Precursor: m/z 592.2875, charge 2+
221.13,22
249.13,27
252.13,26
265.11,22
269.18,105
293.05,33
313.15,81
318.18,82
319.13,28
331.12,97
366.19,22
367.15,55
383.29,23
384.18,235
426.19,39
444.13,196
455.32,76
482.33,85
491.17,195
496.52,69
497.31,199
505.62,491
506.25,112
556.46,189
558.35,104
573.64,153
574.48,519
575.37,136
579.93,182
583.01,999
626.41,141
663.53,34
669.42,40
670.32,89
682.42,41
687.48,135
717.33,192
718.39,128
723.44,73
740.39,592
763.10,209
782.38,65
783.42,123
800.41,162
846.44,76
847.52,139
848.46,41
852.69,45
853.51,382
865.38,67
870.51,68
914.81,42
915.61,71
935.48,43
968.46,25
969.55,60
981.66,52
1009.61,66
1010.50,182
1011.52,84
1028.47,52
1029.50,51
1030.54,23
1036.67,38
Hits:
1. DSQLNEIDNK(+8): 99%
Modified residues: a heavy SILAC label on K10; Molecular formula: C41[13C]6H78N12[15N]2O21; Bond coverage: 8 of 9; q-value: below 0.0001; Residues whose order the peaks leave open: D1-S2
Peak assignments:
221.13,22 unknown
249.13,27 unknown
252.13,26 y2-17
265.11,22 unknown
269.18,105 y2
293.05,33 unknown
313.15,81 b3-18
318.18,82 unknown
319.13,28 unknown
331.12,97 b3
366.19,22 y3-18
367.15,55 y3-17
383.29,23 unknown
384.18,235 y3
426.19,39 b4-18
444.13,196 b4
455.32,76 unknown
482.33,85 y8-18(2+)
491.17,195 unknown
496.52,69 unknown
497.31,199 y4
505.62,491 unknown
506.25,112 unknown
556.46,189 unknown
558.35,104 b5
573.64,153 unknown
574.48,519 unknown
575.37,136 unknown
579.93,182 unknown
583.01,999 prec-18(2+)
626.41,141 y5
663.53,34 unknown
669.42,40 b6-18
670.32,89 b6-17
682.42,41 unknown
687.48,135 unknown
717.33,192 unknown
718.39,128 unknown
723.44,73 y6-17
740.39,592 y6
763.10,209 unknown
782.38,65 b7-18
783.42,123 b7-17
800.41,162 b7
846.44,76 unknown
847.52,139 unknown
848.46,41 unknown
852.69,45 unknown
853.51,382 y7
865.38,67 unknown
870.51,68 unknown
914.81,42 unknown
915.61,71 unknown
935.48,43 unknown
968.46,25 unknown
969.55,60 unknown
981.66,52 y8
1009.61,66 unknown
1010.50,182 unknown
1011.52,84 unknown
1028.47,52 unknown
1029.50,51 b9
1030.54,23 b9+i
1036.67,38 unknown

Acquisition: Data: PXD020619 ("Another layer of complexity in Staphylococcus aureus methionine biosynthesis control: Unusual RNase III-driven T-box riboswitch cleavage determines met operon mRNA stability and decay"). Taxon: Staphylococcus aureus subsp. aureus str. Newman. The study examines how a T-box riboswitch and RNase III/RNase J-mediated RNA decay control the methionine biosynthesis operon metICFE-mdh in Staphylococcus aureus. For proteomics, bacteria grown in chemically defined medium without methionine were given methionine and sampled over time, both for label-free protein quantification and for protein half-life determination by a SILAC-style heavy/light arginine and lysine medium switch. Experimental condition: strain: Newman; material: cells; medium: chemically defined medium without methionine; treatment: methionine addition after methionine deprivation; dose: 10 mM methionine. The protein sample was treated with trypsin for digestion. Fragment masses are of low resolution, good to about 0.5 m/z.